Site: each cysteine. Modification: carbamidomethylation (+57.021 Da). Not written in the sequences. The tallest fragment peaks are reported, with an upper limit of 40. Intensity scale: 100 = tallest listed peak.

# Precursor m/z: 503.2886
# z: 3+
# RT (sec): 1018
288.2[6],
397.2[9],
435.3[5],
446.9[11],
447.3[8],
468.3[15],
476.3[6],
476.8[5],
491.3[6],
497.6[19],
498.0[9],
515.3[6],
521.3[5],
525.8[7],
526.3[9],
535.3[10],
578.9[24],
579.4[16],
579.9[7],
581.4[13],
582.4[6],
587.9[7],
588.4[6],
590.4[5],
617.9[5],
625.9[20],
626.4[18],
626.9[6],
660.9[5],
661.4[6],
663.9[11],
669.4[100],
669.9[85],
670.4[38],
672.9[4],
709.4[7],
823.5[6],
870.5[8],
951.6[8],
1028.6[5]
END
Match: GLSAEVKNKIASKY 0.99
Species: Homo sapiens | Order taken from the database: G1-L2, S12-K13
Marked peaks: 397.2 y3 | 446.9 y12+++ | 468.3 y4 | 476.3 y8++ | 497.6 precursor-H2O+++ | 525.8 y9++ | 581.4 y5 | 582.4 y5 M+1 | 590.4 y10++ | 625.9 y11++ | 663.9 b13++ | 669.4 y12++ | 709.4 y6 | 823.5 y7 | 951.6 y8

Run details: Species sampled: Homo sapiens. Conditions of this sample: material: neural retina; clinical group: healthy (no visual impairment). Digestion: chymotrypsin. Acquired on timsTOF Pro 2. Fragment masses are of low resolution, good to about 0.5 m/z.